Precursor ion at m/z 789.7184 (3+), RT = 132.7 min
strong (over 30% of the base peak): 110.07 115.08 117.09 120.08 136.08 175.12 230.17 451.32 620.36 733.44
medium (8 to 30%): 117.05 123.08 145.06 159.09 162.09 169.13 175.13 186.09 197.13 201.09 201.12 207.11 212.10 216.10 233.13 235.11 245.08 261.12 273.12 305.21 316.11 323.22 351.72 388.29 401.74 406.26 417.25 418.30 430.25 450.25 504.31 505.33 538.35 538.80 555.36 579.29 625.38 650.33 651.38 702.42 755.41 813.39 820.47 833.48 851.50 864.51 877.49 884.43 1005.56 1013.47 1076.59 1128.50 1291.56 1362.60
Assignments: {"y1 +R": 175.12, "y3 +FQ": 450.25, "y4 +E": 579.29, "y5 +A": 650.33, "y6 +Y": 813.39, "y7 +A": 884.43, "y8 +E": 1013.47, "y9 +D": 1128.50, "y10 +Y": 1291.56, "y11 +A": 1362.60, "b1 +[+304.2071]-T": 406.26, "b2 +V": 505.33, "b3 +D": 620.36, "b4 +L": 733.44, "b5 +S": 820.47, "b6 +G": 877.49, "b7 +Q": 1005.56, "b8 +A": 1076.59, "SG internal": 145.06, "GQ internal": 186.09, "EA internal": 201.09, "LS internal": 201.12, "AY-CO internal": 207.11, "AY internal": 235.11, "DE internal": 245.08, "SGQ internal": 273.12, "DEA internal": 316.11, "imm. F": 120.08, "imm. Y": 136.08, "intact tag": 305.21}
Proposed peptides:
* [+304.2071]-TVDLSGQAYDEAYAEFQR 0.99
Matched intensity: 58%
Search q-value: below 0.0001
Organism: Homo sapiens
Observed mass: 2366.133 Da
Residues whose order the peaks leave open: F16-Q17

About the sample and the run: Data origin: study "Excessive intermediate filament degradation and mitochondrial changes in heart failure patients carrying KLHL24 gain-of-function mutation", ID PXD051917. The biological material was derived from Homo sapiens. Protease for the digest: trypsin. Instrument: Orbitrap Exploris 480; fragmentation: HCD.